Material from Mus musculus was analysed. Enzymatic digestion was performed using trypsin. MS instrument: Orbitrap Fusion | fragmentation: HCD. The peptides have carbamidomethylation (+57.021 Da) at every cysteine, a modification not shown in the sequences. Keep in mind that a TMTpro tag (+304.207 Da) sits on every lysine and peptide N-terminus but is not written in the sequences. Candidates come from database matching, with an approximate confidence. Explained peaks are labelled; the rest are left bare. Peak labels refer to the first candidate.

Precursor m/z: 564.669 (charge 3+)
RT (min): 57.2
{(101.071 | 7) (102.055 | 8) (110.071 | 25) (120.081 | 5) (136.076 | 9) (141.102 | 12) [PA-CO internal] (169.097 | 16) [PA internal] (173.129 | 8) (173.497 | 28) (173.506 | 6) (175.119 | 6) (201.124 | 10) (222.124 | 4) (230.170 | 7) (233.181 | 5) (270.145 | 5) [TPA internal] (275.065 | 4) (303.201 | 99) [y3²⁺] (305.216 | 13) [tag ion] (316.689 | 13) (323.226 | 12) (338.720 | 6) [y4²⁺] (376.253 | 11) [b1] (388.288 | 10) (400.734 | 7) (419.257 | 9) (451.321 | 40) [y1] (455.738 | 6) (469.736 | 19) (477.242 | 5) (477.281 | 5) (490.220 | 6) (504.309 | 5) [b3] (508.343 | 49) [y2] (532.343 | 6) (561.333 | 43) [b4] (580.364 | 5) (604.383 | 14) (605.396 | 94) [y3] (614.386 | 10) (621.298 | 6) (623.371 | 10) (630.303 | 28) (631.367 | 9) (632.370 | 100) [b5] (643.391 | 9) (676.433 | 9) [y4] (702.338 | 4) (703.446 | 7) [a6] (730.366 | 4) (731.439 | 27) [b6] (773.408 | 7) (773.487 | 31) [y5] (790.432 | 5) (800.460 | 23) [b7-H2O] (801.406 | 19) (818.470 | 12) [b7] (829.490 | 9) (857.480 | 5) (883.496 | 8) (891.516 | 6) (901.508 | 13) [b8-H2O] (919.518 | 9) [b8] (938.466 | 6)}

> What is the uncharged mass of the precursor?
The calculation (m/z − 1.00728) × 3 returns 1690.985 Da.

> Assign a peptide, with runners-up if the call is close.
AAGGAVSTPAPGK
Assignment confidence: 0.99

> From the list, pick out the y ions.
y1, y2, y3, y4 and y5.

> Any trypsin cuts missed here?
None were missed.